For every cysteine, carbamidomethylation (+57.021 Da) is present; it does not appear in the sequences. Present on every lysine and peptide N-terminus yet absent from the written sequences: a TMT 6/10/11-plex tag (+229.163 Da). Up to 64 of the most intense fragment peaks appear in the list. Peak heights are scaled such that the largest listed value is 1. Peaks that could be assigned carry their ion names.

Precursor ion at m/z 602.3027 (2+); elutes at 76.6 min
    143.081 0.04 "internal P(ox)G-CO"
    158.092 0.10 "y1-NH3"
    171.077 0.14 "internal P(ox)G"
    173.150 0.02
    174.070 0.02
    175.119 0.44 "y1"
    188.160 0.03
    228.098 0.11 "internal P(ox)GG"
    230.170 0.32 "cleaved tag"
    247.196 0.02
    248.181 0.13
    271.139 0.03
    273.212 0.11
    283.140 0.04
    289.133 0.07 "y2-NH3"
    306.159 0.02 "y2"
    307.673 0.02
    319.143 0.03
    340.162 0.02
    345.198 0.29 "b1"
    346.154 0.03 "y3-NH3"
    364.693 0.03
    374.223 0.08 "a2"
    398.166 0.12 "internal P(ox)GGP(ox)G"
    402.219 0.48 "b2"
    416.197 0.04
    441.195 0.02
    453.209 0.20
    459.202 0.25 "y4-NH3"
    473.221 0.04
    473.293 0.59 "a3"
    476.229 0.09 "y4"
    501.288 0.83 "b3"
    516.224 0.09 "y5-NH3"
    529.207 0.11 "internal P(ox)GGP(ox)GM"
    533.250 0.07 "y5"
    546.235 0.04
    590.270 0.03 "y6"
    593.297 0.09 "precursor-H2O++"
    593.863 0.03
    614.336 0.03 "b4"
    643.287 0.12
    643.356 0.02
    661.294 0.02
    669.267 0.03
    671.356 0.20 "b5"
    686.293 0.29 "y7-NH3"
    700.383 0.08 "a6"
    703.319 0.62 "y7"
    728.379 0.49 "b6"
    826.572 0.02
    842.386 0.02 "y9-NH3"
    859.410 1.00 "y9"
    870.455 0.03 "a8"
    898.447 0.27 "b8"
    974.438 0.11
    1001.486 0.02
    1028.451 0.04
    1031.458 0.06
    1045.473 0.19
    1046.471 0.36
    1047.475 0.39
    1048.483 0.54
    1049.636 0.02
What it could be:
#1 DGVP(ox)GGP(ox)GMR: more likely than not, 75%
Neutral mass: 1202.591 Da

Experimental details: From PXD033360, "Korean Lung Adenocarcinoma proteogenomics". Taxon: Homo sapiens. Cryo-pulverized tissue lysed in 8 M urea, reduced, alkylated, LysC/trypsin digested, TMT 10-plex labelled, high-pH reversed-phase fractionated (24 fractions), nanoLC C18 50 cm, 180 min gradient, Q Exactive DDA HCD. The sample: material: lung tissue; clinical group: never-smoker lung adenocarcinoma without EGFR or ALK alteration; extract: tryptic peptides, high-pH reversed-phase fraction, global proteome; fraction: 10. The digestion used trypsin. The spectra come from Q Exactive, and fragmentation was by HCD.